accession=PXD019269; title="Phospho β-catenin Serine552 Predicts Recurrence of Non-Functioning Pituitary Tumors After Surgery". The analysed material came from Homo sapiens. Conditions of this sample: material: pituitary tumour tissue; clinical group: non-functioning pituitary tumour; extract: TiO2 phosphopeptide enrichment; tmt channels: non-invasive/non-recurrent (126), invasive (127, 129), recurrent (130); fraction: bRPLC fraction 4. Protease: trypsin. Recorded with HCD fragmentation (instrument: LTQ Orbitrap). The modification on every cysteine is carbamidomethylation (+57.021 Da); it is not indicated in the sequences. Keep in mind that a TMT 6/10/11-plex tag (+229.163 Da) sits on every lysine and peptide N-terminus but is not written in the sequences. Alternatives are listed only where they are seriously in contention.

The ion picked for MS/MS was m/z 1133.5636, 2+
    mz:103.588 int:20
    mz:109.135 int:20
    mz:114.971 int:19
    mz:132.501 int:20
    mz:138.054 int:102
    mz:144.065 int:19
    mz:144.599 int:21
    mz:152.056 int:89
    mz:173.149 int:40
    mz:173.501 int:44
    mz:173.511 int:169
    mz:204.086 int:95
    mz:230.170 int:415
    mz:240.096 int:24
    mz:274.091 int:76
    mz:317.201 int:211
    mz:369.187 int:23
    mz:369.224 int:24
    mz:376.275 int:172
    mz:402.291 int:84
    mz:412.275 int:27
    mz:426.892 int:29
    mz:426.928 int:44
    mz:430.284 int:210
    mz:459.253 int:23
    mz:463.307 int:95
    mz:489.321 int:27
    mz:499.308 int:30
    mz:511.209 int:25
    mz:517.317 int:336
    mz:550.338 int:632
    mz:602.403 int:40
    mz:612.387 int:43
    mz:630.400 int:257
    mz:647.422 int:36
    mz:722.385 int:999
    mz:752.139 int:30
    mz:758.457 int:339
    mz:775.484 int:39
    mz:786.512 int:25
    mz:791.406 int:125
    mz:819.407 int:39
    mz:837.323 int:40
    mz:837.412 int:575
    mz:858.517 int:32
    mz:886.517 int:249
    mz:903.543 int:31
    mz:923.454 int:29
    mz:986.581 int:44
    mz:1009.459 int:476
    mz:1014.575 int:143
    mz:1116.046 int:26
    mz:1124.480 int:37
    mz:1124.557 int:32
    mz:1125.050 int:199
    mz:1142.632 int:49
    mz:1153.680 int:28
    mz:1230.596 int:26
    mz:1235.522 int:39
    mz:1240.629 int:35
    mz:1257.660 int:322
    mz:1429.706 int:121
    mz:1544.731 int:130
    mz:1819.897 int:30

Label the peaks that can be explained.
y5 = 722.385 | y3 = 550.338 | y6 = 837.412 | y8 = 1009.459 | cleaved tag = 230.170 | b5 = 758.457 | b3 = 517.317 | b9 = 1257.660 | b4 = 630.400 | b6 = 886.517 | b1 = 317.201 | b2 = 430.284 | precursor-NH3(2+) = 1125.050 | y1 = 376.275 | b7 = 1014.575 | b12 = 1544.731 | b11 = 1429.706 | y2 = 463.307 | a2 = 402.291 | b8 = 1142.632 | a7 = 986.581 | b4-H2O = 612.387 | a4 = 602.403 | y6-H2O = 819.407 | y10-NH3 = 1235.522 | y9 = 1124.480 | b9-NH3 = 1240.629 | a6 = 858.517 | precursor-H2O(2+) = 1124.557 | b3-H2O = 499.308 | b2-H2O = 412.275 | a3 = 489.321

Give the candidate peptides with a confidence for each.
1. SLSLQQQQDGDN[Deamidated]GDSSK: very high

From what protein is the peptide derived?
Ubiquitin carboxyl-terminal hydrolase 47 (USP47, Q96K76), residues 882 to 898.

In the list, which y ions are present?
y1, y2, y3, y5, y6, y8 and y9.